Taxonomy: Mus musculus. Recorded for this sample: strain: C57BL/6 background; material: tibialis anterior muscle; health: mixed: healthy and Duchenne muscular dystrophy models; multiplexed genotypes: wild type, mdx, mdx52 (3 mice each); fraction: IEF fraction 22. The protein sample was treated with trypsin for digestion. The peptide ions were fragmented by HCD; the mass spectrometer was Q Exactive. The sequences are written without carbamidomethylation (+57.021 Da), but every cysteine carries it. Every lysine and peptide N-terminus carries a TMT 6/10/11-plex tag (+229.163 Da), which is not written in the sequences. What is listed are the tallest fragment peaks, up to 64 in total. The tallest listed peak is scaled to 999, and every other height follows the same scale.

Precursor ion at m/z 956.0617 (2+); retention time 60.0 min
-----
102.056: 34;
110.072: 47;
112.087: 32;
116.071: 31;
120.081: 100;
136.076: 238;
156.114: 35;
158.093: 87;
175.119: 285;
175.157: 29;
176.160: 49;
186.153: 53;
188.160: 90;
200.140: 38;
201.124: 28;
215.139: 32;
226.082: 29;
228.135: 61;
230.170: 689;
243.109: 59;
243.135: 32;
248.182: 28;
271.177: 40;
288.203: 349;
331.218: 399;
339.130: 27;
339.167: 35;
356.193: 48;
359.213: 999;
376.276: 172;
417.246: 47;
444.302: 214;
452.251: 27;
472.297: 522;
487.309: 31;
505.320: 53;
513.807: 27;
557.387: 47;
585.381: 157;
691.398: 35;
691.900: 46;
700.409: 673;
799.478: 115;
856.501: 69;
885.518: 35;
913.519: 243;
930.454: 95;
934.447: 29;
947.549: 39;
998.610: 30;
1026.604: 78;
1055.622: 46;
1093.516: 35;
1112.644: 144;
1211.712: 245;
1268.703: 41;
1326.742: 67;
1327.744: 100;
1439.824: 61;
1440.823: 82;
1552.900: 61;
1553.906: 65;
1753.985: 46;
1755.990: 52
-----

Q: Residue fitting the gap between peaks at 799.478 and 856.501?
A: The residue mass of glycine (G) is 57.021, which matches the gap of 57.023.

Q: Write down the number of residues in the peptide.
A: The peptide has 15 residues.

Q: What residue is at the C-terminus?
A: R = arginine.

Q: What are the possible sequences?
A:
- EIIDVGGIQNLIELR - firm

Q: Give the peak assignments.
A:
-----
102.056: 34 E immonium;
110.072: 47 n/a;
112.087: 32 R-NH3 immonium;
116.071: 31 n/a;
120.081: 100 n/a;
136.076: 238 n/a;
156.114: 35 n/a;
158.093: 87 y1-NH3;
175.119: 285 y1;
175.157: 29 n/a;
176.160: 49 n/a;
186.153: 53 n/a;
188.160: 90 n/a;
200.140: 38 int. NL-CO;
201.124: 28 n/a;
215.139: 32 int. IE-CO;
226.082: 29 n/a;
228.135: 61 int. NL;
230.170: 689 whole tag;
243.109: 59 int. QN;
243.135: 32 int. IE;
248.182: 28 n/a;
271.177: 40 y2-NH3;
288.203: 349 y2;
331.218: 399 a1;
339.130: 27 n/a;
339.167: 35 n/a;
356.193: 48 int. IQN;
359.213: 999 b1;
376.276: 172 n/a;
417.246: 47 y3;
444.302: 214 a2;
452.251: 27 n/a;
472.297: 522 b2;
487.309: 31 n/a;
505.320: 53 n/a;
513.807: 27 n/a;
557.387: 47 a3;
585.381: 157 b3;
691.398: 35 n/a;
691.900: 46 n/a;
700.409: 673 b4;
799.478: 115 b5;
856.501: 69 b6;
885.518: 35 y7;
913.519: 243 b7;
930.454: 95 n/a;
934.447: 29 n/a;
947.549: 39 p-NH3++;
998.610: 30 a8;
1026.604: 78 b8;
1055.622: 46 y9;
1093.516: 35 n/a;
1112.644: 144 y10;
1211.712: 245 y11;
1268.703: 41 b10;
1326.742: 67 y12;
1327.744: 100 y12 isotope;
1439.824: 61 y13;
1440.823: 82 y13 isotope;
1552.900: 61 y14;
1553.906: 65 y14 isotope;
1753.985: 46 n/a;
1755.990: 52 n/a
-----

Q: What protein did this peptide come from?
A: Ankyrin repeat domain-containing protein 2 (Ankrd2, Q9WV06), residues 74 to 88.

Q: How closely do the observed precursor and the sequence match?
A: The theoretical m/z is 956.0593, which gives an error of +2.6 ppm.